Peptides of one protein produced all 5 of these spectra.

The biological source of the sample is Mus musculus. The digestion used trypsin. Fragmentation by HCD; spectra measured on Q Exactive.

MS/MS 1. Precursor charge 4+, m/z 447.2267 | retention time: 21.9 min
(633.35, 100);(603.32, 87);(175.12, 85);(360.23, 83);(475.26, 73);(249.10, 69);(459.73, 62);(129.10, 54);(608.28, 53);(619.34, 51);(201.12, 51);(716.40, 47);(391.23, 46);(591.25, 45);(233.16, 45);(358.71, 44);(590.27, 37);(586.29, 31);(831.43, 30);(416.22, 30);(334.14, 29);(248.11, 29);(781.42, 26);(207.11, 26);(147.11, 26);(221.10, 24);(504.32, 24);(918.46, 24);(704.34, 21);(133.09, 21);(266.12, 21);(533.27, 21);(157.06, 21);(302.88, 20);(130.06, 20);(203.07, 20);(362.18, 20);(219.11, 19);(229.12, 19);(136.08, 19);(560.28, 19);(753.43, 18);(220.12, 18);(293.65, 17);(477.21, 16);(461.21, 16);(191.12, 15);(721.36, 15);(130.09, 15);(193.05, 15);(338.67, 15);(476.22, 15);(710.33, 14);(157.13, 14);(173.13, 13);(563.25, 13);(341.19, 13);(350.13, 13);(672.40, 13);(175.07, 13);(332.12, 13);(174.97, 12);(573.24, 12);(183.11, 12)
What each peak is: 175.12 (y(1)); 360.23 (y(3)); 475.26 (y(4)); 603.32 (y(5)); 716.40 (y(6)); 358.71 (y(6)++); 831.43 (y(7)); 416.22 (y(7)++); 918.46 (y(8)); 459.73 (y(8)++); 533.27 (y(9)++); 266.12 (b(2)); 608.28 (b(5)); 721.36 (b(6)); 586.29 (y(5)-NH3); 293.65 (y(5)-NH3++); 248.11 (b(2)-H2O); 249.10 (b(2)-NH3); 362.18 (b(3)-NH3); 476.22 (b(4)-H2O); 477.21 (b(4)-NH3); 590.27 (b(5)-H2O); 591.25 (b(5)-NH3); 175.07 (int. SD-CO); 201.12 (int. ID-CO); 203.07 (int. SD); 229.12 (int. ID); 332.12 (int. FSD-H2O); 350.13 (int. FSD)
Suggested sequence: QHIDNLFSDLQDGKR [0.99]

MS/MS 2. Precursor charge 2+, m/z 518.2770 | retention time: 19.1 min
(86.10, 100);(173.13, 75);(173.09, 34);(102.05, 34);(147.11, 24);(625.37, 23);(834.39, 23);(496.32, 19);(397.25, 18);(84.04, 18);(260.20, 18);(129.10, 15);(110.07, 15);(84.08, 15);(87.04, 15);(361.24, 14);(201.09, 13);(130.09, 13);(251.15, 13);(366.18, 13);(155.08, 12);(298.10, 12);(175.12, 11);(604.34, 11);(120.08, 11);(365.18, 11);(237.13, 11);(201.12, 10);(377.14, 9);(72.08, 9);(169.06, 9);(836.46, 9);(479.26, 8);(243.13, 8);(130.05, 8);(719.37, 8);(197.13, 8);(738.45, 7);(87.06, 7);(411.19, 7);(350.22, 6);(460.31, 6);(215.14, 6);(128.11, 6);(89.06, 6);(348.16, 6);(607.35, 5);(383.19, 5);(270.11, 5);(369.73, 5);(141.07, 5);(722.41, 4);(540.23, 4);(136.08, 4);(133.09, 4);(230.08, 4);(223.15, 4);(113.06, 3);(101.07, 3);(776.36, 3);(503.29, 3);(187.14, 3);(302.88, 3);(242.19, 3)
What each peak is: 147.11 (y(1)); 260.20 (y(2)); 397.25 (y(3)); 496.32 (y(4)); 625.37 (y(5)); 738.45 (y(6)); 369.73 (y(6)++); 169.06 (b(2)); 298.10 (b(3)); 411.19 (b(4)); 540.23 (b(5)); 776.36 (b(7)); 129.10 (y(1)-H2O); 130.09 (y(1)-NH3); 242.19 (y(2)-H2O); 607.35 (y(5)-H2O); 84.04 (a(1)); 141.07 (a(2)); 270.11 (a(3)); 383.19 (a(4)); 348.16 (int. EVH-H2O); 350.22 (int. VHL); 366.18 (int. EVH); 479.26 (int. LEVH); 72.08 (immonium V); 84.08 (immonium K-NH3); 86.10 (immonium L/I); 101.07 (immonium Q); 102.05 (immonium E); 110.07 (immonium H)
Suggested sequence: [Gln->pyro-Glu]-QGELEVHLK [0.99]

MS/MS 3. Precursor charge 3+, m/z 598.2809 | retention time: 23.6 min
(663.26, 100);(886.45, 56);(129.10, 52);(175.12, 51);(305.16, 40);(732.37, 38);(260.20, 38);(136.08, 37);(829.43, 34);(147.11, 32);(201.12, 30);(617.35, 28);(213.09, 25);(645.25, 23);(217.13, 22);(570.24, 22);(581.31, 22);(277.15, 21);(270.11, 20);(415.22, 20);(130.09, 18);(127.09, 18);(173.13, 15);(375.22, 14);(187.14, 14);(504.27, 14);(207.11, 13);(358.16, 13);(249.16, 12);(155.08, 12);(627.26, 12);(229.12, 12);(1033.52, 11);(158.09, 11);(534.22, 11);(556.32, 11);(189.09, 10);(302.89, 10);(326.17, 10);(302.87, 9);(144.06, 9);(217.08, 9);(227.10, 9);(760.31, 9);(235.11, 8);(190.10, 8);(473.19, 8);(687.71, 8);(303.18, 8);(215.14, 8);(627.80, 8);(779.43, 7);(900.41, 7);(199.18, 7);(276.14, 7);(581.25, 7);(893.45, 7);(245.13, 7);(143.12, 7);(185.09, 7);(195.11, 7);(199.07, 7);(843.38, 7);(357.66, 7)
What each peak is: 147.11 (y(1)); 260.20 (y(2)); 375.22 (y(3)); 504.27 (y(4)); 617.35 (y(5)); 732.37 (y(6)); 829.43 (y(7)); 415.22 (y(7)++); 886.45 (y(8)); 1033.52 (y(9)); 276.14 (b(2)); 534.22 (b(4)); 663.26 (b(5)); 760.31 (b(6)); 129.10 (y(1)-H2O); 130.09 (y(1)-NH3); 645.25 (b(5)-H2O); 843.38 (b(7)-CH4SO); 900.41 (b(8)-CH4SO); 270.11 (int. GPD); 326.17 (int. PDL); 358.16 (int. DLE); 473.19 (int. DLED); 570.24 (int. PDLED)
Suggested sequence: KM[Oxidation]EEEPFGPDLEDLK [0.99]

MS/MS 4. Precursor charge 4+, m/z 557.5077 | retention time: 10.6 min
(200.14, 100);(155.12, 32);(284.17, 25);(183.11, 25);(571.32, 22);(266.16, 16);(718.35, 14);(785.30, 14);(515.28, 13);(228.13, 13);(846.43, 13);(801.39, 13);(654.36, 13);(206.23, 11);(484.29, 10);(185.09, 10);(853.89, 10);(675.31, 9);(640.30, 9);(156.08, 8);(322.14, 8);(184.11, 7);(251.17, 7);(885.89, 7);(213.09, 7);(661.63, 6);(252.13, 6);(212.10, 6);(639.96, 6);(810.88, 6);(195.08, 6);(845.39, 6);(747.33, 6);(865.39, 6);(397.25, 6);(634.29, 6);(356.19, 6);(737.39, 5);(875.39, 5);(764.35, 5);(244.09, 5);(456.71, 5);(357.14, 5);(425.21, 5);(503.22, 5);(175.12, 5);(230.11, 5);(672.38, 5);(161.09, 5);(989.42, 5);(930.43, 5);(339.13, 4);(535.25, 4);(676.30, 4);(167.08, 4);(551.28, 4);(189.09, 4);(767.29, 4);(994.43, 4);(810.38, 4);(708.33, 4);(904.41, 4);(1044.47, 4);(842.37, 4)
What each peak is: 284.17 (y(2)); 397.25 (y(3)); 484.29 (y(4)); 571.32 (y(5)); 718.35 (y(6)); 865.39 (y(7)); 994.43 (y(8)); 842.37 (y(14)++); 885.89 (y(15)++); 228.13 (b(2)); 356.19 (b(3)); 266.16 (y(2)-H2O); 654.36 (y(6)-CH4SO); 801.39 (y(7)-CH4SO); 930.43 (y(8)-CH4SO); 1044.47 (y(9)-CH4SO); 810.38 (y(14)-CH4SO++); 853.89 (y(15)-CH4SO++); 200.14 (a(2)); 425.21 (int. SSLH); 810.88 (y(14)-CH4SO++ isotope)
Suggested sequence: NIQTSGFKDQNEM[Oxidation]M[Oxidation]SSLHK [0.99]

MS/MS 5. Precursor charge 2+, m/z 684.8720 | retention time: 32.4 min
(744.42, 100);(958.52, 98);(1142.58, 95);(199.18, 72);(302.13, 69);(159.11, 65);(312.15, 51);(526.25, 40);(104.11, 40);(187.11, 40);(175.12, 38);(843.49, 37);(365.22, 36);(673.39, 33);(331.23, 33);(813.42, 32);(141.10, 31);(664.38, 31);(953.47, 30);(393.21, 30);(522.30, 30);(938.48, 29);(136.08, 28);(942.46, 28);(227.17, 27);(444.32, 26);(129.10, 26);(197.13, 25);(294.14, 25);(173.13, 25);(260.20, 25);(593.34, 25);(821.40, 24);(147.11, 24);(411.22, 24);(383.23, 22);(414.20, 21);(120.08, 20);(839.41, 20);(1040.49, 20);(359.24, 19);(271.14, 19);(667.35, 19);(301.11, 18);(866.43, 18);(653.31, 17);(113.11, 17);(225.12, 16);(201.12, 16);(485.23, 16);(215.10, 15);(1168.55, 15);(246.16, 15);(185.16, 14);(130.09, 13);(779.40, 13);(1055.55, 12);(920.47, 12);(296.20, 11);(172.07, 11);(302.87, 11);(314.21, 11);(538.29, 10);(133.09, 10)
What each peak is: 147.11 (y(1)); 260.20 (y(2)); 331.23 (y(3)); 444.32 (y(4)); 673.39 (y(6)); 744.42 (y(7)); 843.49 (y(8)); 958.52 (y(9)); 225.12 (b(2)); 312.15 (b(3)); 411.22 (b(4)); 526.25 (b(5)); 129.10 (y(1)-H2O); 130.09 (y(1)-NH3); 314.21 (y(3)-NH3); 294.14 (b(3)-H2O); 393.21 (b(4)-H2O); 197.13 (a(2)); 383.23 (a(4)); 301.11 (int. AND); 302.13 (int. SVD); 414.20 (int. ANDL)
Suggested sequence: [Gln->pyro-Glu]-QISVDVANDLALK [0.99]
Apparently also in the isolation window: IISLETYNLFR [z=2] - 175.12 (y(1)); 227.17 (b(2)); 813.42 (y(6)); 942.46 (y(7)); 1055.55 (y(8)); 1142.58 (y(9))

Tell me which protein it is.
Dystrophin (Dmd, P11531).